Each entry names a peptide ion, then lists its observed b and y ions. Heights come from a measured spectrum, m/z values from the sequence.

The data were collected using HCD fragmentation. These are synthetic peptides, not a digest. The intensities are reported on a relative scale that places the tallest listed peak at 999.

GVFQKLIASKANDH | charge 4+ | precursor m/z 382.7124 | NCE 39
156.0768=999 y1
456.1837=569 y4
271.1037=310 y2
385.1466=260 y3
157.0972=180 b2
671.3107=150 y6
742.3478=150 y7
336.1590=100 y6++
584.2787=100 y5
371.6776=80 y7++
292.6430=50 y5++
855.4319=50 y8
428.2196=30 y8++
304.1656=20 b3
548.8091=20 y10++
968.5160=20 y9
673.4032=10 b6

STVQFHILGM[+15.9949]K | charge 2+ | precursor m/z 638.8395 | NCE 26
544.7997=999 y9++
861.4651=739 y7
714.3967=569 y6
989.5237=549 y8
351.1697=440 y3
926.5094=390 b8
464.2537=380 y4
813.4254=300 b7
189.0870=290 b2
495.2655=280 y8++
700.3413=260 b6
577.3378=250 y5
595.3235=230 y10++
416.2140=210 b4
1088.5922=210 y9
147.1128=200 y1
1130.5663=120 b10
288.1554=100 b3
563.2824=100 b5
294.1482=80 y2
983.5309=80 b9
431.2362=50 y7++
357.7020=20 y6++
565.7868=20 b10++

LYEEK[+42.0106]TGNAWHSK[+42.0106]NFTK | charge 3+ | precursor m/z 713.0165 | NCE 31
716.8521=999 y12++
277.1547=729 b2
766.4094=729 y6
903.4683=719 y7
666.3282=639 y11++
930.9474=639 y15++
801.9048=599 y13++
866.4261=440 y14++
248.1605=300 y2
1432.6968=270 y12
147.1128=260 y1
1331.6492=240 y11
1012.4791=230 y16++
1089.5476=230 y8
395.2289=190 y3
452.2378=180 y7++
1160.5847=180 y9
509.2718=110 y4
406.1973=100 b3
1274.6277=90 y10
679.3774=70 y5

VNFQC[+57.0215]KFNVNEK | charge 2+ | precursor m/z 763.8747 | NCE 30
657.3190=999 y10++
214.1186=919 b2
1038.5037=899 y8
714.3405=819 y11++
750.3781=519 y6
390.1983=490 y3
878.4730=310 y7
361.1870=300 b3
603.3097=290 y5
1166.5623=270 y9
147.1128=260 y1
1313.6307=240 y10
489.2667=210 y4
924.4396=200 b7
276.1554=180 y2
1137.5510=180 b9
519.7555=130 y8++
583.7848=120 y9++
777.3712=90 b6
1251.5939=70 b10
1380.6365=70 b11
690.8219=60 b11++
569.2791=20 b9++
626.3006=20 b10++

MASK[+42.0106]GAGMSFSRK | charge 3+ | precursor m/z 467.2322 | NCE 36
624.3464=999 y5
940.4669=969 y9
812.4083=739 y7
537.3143=400 y4
390.2459=320 y3
883.4454=270 y8
203.0849=200 b2
755.3868=200 y6
555.7899=180 y10++
627.2919=150 b12++
312.6768=120 y5++
470.7371=120 y9++
599.3058=110 y11++
517.2439=100 b5
147.1128=80 y1
269.1608=70 y4++
406.7078=70 y7++
303.2139=50 y2
634.8244=50 y12++
645.3025=50 b7
1110.5724=50 y10
230.6149=30 b4++
290.1169=30 b3
378.1971=30 y6++
259.1256=20 b5++
294.6441=10 b6++

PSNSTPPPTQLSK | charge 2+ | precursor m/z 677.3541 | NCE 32
867.4935=999 y8
770.4407=270 y7
299.1350=130 b3
673.3879=80 y6
968.5411=80 y9
185.0921=70 b2
434.2504=60 y8++
234.1448=50 y2
386.1670=50 b4
487.2147=50 b5
1055.5731=40 y10
1169.6161=40 y11
147.1128=30 y1
1256.6481=30 y12
347.2289=20 y3
385.7240=20 y7++
475.2875=20 y4
584.2675=20 b6

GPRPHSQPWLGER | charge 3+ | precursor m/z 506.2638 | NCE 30
757.3992=999 y6
380.6961=400 b7++
379.2032=380 y6++
474.2671=360 y4
760.3849=310 b7
545.2943=230 b5
361.1830=220 y3
660.3464=220 y5
273.1508=180 b5++
316.6668=160 b6++
632.3263=130 b6
175.1190=120 y1
429.2225=70 b8++
311.1826=40 b3
522.2621=40 b9++
885.4577=30 y7
972.4897=30 y8
578.8041=20 b10++
681.8549=10 y11++

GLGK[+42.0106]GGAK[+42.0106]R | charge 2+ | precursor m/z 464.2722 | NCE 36
530.3045=999 y5
757.4315=400 y7
175.1190=150 y1
171.1128=140 b2
473.2831=140 y4
228.1343=130 b3
700.4100=130 y6
350.7086=50 y6++
345.2245=20 y2
398.2398=20 b4
416.2616=20 y3

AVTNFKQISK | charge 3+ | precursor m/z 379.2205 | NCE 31
750.4509=999 y6
483.2744=929 y8++
234.1448=809 y2
603.3824=809 y5
147.1128=579 y1
475.2875=490 y4
432.7505=430 y7++
171.1128=420 b2
347.2289=310 y3
864.4938=270 y7
375.7291=220 y6++
532.8086=110 y9++
965.5414=90 y8
302.1949=30 y5++

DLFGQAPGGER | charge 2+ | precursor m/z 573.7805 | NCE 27
515.2573=999 y5
771.3744=859 y8
586.2944=609 y6
229.1183=420 b2
459.7250=350 y9++
918.4428=330 y9
714.3529=220 y7
516.2671=200 y10++
376.1867=170 b3
632.3038=120 b6
433.2082=70 b4
561.2667=60 b5
357.6801=50 y7++
175.1190=40 y1
258.1323=40 y5++
418.2045=40 y4
386.1908=10 y8++